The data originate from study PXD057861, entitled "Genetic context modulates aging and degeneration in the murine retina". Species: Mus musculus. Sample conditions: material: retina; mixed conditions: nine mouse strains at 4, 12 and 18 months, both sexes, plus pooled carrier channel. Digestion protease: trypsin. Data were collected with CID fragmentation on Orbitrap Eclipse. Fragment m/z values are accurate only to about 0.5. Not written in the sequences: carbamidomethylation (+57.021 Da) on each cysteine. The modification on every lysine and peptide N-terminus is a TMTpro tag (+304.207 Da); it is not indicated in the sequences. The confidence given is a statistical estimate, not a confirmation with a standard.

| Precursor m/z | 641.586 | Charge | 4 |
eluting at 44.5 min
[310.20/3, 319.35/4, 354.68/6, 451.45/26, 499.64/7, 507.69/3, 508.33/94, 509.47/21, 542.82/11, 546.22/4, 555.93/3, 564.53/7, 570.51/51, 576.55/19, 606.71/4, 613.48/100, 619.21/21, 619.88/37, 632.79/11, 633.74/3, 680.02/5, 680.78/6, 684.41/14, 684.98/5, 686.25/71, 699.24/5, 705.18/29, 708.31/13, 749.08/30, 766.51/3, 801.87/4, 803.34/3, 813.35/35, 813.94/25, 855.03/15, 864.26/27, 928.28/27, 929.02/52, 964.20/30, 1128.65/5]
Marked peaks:
- 451.45: y1
- 508.33: y2
- 319.35: y3++
- 708.31: y4
- 354.68: y4++
- 555.93: b4++
- 619.88: b5++
- 684.41: b6++
- 749.08: b7++
- 813.35: b8++
- 864.26: b9++
- 928.28: b10++
- 964.20: b11++
- 855.03: b9-H2O++
- 509.47: y2 M+1
Best hit: KEDEQEEETEAEGK
Estimated confidence: 99%
Monoisotopic mass: 2562.3119 Da; Intensity explained: 46%; Bond coverage: 10 of 13; Taxon: Mus musculus; Precursor neutral mass: 2562.315 Da; Order not fixed by the main ion series: K1-E4